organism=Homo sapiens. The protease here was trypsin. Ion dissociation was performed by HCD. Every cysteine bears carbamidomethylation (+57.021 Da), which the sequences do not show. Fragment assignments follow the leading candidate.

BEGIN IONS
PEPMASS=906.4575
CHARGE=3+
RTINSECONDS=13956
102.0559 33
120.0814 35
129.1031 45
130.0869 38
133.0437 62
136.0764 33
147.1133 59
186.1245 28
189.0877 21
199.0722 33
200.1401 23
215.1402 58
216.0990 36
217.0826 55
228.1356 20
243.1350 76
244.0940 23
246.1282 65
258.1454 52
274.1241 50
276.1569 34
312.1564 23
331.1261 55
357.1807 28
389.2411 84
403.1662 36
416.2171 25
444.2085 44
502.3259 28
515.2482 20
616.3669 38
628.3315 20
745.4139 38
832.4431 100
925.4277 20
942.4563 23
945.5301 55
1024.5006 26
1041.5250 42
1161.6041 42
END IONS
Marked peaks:
147.1133  y1 +K
276.1569  y2 +E
389.2411  y3 +L
502.3259  y4 +I
616.3669  y5 +N
745.4139  y6 +E
832.4431  y7 +S
945.5301  y8 +I
1161.6041  y10 +SE
243.1350  b2 +LE
357.1807  b3 +N
515.2482  b5 +TG
628.3315  b6 +I
942.4563  b9 +EAN
1041.5250  b10 +V
129.1031  y1-18
130.0869  y1-17
258.1454  y2-18
925.4277  b9-17
1024.5006  b10-17
215.1402  a2
189.0877  internal ES-28
199.0722  internal ES-18
200.1401  internal NI-28
216.0990  internal NT
217.0826  internal ES
228.1356  internal NI
244.0940  internal EN
246.1282  internal LC-28
274.1241  internal LC
331.1261  internal SEN
403.1662  internal CLE
444.2085  internal ISEN
102.0559  imm. E
133.0437  imm. C(cam)
Best candidate: LENTGIEANVLCLESEISENILEK
Certainty: confident, 99%
Modifications: only the fixed ones
Monoisotopic mass: 2716.3477 Da
Precursor mass error: +1.1 ppm
Backbone bonds with an ion: 15 of 23
Protein match: Protein SCAF11 (SCAF11, Q99590)
Residues: 495-518
Protein's organism: Homo sapiens
Observed mass: 2716.351 Da
Residues the ladder does not order: L1-E2, T4-G5, E7-N9, L11-E14, S15-E16